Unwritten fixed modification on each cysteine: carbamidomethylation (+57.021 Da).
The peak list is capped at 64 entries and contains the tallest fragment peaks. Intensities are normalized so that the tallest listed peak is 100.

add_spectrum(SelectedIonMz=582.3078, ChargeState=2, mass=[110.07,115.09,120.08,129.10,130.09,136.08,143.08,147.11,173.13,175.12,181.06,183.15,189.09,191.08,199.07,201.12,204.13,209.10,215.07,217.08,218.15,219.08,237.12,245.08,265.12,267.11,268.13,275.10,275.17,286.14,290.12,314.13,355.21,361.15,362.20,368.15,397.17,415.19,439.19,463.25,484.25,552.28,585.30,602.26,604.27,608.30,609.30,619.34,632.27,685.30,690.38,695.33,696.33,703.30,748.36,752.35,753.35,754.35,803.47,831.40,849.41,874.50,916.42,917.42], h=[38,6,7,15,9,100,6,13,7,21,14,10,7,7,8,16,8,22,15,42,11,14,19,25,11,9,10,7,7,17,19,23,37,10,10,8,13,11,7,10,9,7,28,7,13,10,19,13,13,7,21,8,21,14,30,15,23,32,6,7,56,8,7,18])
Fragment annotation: 147.11 y1 +K, 204.13 y2 +G, 275.17 y3 +A, 362.20 y4 +S, 463.25 y5 +T, 619.34 y7 +GV, 690.38 y8 +A, 803.47 y9 +L, 874.50 y10 +A, 143.08 b2 +AA, 290.12 b3 +M[Oxidation], 361.15 b4 +A, 129.10 y1-H2O, 130.09 y1-NH3, 115.09 a2
Plausible peptides:
  AAM[Oxidation]ALAGVTSAGK | highly likely, 90%
Theoretical neutral mass: 1162.6016 Da | Mass error: -0.5 ppm | Share of listed intensity explained: 16% | Bond coverage: 10 of 12 | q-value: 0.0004 | Observed mass: 1162.601 Da | Stretches of unproven order: G7-V8

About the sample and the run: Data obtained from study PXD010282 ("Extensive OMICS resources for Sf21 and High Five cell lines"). Organisms in this study: Spodoptera frugiperda and Trichoplusia ni. Experimental condition: strain: Sf21; material: cells; extract: tryptic peptides, high pH reversed-phase prefractionated; method: MaxQuant Andromeda peak list, HCD FTMS. enzyme=trypsin. Fragment peaks have been charge-reduced to 1+ wherever their charge could be determined.